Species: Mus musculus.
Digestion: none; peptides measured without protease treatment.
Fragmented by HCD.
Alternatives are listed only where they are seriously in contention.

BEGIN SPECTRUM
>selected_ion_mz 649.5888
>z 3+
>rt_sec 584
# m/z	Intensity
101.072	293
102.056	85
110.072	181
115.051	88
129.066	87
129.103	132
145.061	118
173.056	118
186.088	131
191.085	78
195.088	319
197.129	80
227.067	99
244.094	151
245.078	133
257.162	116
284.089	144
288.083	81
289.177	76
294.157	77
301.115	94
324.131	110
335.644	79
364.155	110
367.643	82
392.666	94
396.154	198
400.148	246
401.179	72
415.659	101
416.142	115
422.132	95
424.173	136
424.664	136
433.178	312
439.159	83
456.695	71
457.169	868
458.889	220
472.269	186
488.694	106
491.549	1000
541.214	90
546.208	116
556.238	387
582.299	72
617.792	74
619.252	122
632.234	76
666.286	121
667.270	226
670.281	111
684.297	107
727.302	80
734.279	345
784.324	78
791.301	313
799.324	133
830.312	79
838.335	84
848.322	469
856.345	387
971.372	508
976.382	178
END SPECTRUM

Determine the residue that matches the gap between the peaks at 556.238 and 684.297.
The gap comes to 128.059. The residue that fits is glutamine (Q), residue mass 128.059.

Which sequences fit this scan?
M[+15.9949]ARDEDGGQDGDQVGHED
Match probability: 99%

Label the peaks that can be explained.
400.148 = y3, 457.169 = y4, 556.238 = y5, 684.297 = y6, 799.324 = y7, 856.345 = y8, 971.372 = y9, 619.252 = b5, 734.279 = b6, 367.643 = b6^2, 791.301 = b7, 396.154 = b7^2, 848.322 = b8, 424.664 = b8^2, 976.382 = b9, 488.694 = b9^2, 546.208 = b10^2, 632.234 = b12^2, 245.078 = y2-H2O, 439.159 = y4-H2O, 666.286 = y6-H2O, 667.270 = y6-NH3, 838.335 = y8-H2O, 541.214 = y10-H2O^2, 670.281 = b6-CH4SO, 727.302 = b7-CH4SO, 784.324 = b8-CH4SO, 830.312 = b8-H2O, 415.659 = b8-H2O^2, 191.085 = a2, 115.051 = internal GG, 145.061 = internal DG-CO, 173.056 = internal DG, 186.088 = internal GQ, 195.088 = internal GH, 244.094 = internal QD, 288.083 = internal DGD, 294.157 = internal VGH, 301.115 = internal GQD, 324.131 = internal GHE, 401.179 = internal RDE, 416.142 = internal QDGD, 101.072 = imm Q, 102.056 = imm E, 110.072 = imm H

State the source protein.
Proenkephalin-B (Pdyn, O35417), residues 180 to 197.

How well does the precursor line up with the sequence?
Theoretical m/z = 649.5854, thus error = +5.2 ppm.

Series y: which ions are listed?
y3, y4, y5, y6, y7, y8 and y9.

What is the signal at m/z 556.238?
The ion at m/z 556.238 is y5, corresponding to the last 5 residues (VGHED), charge 1+.